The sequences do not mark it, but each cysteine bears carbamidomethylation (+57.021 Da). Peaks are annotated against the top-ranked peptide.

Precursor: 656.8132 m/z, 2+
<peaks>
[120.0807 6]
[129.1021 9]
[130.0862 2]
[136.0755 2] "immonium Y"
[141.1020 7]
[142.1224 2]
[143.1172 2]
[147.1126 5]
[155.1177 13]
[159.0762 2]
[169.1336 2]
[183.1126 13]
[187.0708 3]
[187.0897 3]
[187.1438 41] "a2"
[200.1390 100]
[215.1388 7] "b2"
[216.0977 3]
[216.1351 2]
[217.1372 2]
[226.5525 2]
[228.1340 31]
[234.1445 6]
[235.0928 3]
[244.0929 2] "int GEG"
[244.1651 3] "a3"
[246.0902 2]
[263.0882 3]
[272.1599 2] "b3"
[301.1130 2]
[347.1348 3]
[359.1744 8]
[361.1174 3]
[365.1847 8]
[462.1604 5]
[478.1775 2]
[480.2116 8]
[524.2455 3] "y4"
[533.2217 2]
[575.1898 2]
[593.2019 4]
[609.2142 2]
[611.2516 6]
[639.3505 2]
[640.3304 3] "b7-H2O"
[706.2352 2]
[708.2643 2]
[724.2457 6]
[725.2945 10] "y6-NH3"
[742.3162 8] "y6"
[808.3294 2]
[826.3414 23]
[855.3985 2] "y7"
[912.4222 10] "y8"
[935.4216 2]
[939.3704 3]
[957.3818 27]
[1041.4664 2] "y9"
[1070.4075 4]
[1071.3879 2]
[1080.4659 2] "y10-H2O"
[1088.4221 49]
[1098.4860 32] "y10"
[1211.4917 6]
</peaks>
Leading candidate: TIGEGLSMGERY
Confidence: 99%
Modified residues: none
Chemical formula: C55H89N15O20S
Theoretical neutral mass: 1311.6129 Da
Matched intensity: 24%
Taxon: Fervidobacterium pennivorans
Neutral mass: 1311.612 Da

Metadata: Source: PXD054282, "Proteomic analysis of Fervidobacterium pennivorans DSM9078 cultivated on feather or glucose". Sample from Fervidobacterium pennivorans DSM 9078. Recorded for this sample: strain: DSM 9078; genome: CP003260. For digestion, trypsin was used. Instrument used: Orbitrap Exploris 480.